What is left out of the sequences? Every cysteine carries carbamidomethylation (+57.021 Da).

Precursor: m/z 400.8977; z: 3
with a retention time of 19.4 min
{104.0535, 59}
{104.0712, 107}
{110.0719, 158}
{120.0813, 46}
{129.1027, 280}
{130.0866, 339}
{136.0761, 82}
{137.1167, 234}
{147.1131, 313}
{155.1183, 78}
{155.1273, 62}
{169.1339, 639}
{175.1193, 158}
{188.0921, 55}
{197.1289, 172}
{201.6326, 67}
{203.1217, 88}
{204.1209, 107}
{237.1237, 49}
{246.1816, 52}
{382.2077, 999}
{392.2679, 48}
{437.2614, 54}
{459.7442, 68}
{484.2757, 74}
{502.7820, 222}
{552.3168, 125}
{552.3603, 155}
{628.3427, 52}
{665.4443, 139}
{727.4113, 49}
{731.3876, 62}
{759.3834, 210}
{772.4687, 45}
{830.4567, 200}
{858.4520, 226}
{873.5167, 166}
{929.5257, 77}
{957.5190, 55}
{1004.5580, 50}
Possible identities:
- PVMTTRPTAVK	99%
Chemical formula: C52H93N15O15S
Calculated mass: 1199.6696 Da
Mass error: +1.4 ppm
Bonds covered: 6 of 10
Taxon: Homo sapiens
Observed mass: 1199.671 Da
Residues the ladder does not order: T5-A9
Peak annotations: a2 (169.1339); y1-NH3 (130.0866); y1 (147.1131); y1-H2O (129.1027); y9++ (502.7820); b2 (197.1289); y8 (873.5167); y10++ (552.3168); immonium M (104.0535); y8++ (437.2614); y2 (246.1816); y9 (1004.5580); y7 (772.4687)

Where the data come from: The sample material stems from Homo sapiens. Conditions of this sample: strain: HEK293; material: cells; method: SILAC labelling; fraction: 08. The proteins had been digested by trypsin. Fragmentation: HCD.